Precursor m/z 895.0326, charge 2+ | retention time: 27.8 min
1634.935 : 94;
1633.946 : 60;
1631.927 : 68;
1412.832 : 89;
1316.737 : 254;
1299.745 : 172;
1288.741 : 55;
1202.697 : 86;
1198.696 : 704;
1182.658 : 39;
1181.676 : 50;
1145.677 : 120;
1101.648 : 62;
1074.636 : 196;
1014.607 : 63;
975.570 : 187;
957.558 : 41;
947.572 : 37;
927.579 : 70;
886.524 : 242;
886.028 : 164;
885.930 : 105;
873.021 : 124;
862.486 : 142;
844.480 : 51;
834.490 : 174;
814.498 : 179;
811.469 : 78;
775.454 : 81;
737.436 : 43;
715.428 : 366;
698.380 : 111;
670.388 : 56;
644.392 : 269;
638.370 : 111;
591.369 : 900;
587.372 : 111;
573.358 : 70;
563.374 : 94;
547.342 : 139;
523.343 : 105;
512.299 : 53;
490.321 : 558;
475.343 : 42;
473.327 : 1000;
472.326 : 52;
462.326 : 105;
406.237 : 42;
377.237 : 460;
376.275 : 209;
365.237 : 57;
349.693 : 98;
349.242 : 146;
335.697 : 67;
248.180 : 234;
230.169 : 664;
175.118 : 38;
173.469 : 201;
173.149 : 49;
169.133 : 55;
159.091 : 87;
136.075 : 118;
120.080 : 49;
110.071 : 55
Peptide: [TMT6plex]-FLTPSSLVAGNPK[TMT6plex] (confidence 99%)
Mods: a TMT 6/10/11-plex tag on the N-terminus and a TMT 6/10/11-plex tag on K13
Theoretical neutral mass: 1788.0551 Da
Mass error: -2.5 ppm
Source protein: Fimbrin (CTHT_0045270, G0S9B9)
Protein positions: 366-378
Residues whose order the peaks leave open: none
Peak identities:
1634.935 : 94 (none);
1633.946 : 60 (none);
1631.927 : 68 (none);
1412.832 : 89 (y12);
1316.737 : 254 (b11);
1299.745 : 172 (y11);
1288.741 : 55 (a11);
1202.697 : 86 (b10);
1198.696 : 704 (y10);
1182.658 : 39 (none);
1181.676 : 50 (y10-NH3);
1145.677 : 120 (b9);
1101.648 : 62 (y9);
1074.636 : 196 (b8);
1014.607 : 63 (y8);
975.570 : 187 (b7);
957.558 : 41 (b7-H2O);
947.572 : 37 (a7);
927.579 : 70 (y7);
886.524 : 242 (parent-NH3++);
886.028 : 164 (parent-H2O++);
885.930 : 105 (none);
873.021 : 124 (none);
862.486 : 142 (b6);
844.480 : 51 (b6-H2O);
834.490 : 174 (a6);
814.498 : 179 (y6);
811.469 : 78 (none);
775.454 : 81 (b5);
737.436 : 43 (none);
715.428 : 366 (y5);
698.380 : 111 (none);
670.388 : 56 (none);
644.392 : 269 (y4);
638.370 : 111 (none);
591.369 : 900 (b3);
587.372 : 111 (y3);
573.358 : 70 (b3-H2O);
563.374 : 94 (a3);
547.342 : 139 (none);
523.343 : 105 (none);
512.299 : 53 (none);
490.321 : 558 (b2);
475.343 : 42 (none);
473.327 : 1000 (y2);
472.326 : 52 (none);
462.326 : 105 (a2);
406.237 : 42 (none);
377.237 : 460 (b1);
376.275 : 209 (y1);
365.237 : 57 (none);
349.693 : 98 (none);
349.242 : 146 (a1);
335.697 : 67 (none);
248.180 : 234 (none);
230.169 : 664 (intact tag);
175.118 : 38 (none);
173.469 : 201 (none);
173.149 : 49 (none);
169.133 : 55 (none);
159.091 : 87 (none);
136.075 : 118 (none);
120.080 : 49 (Imm-F);
110.071 : 55 (none)

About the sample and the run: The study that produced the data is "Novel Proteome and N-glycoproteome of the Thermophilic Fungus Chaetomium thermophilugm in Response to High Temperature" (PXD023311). The sample comes from Thermochaetoides thermophila. Sample conditions: strain: CGMCC 3.17990; material: mycelium; medium: CCM medium; time: 3 days growth; temperature: 30, 50 and 55 °C mixed in one TMT set; fraction: 14. Digestion was done with trypsin. The mass spectrometer used was Q Exactive Plus, with HCD as the fragmentation method.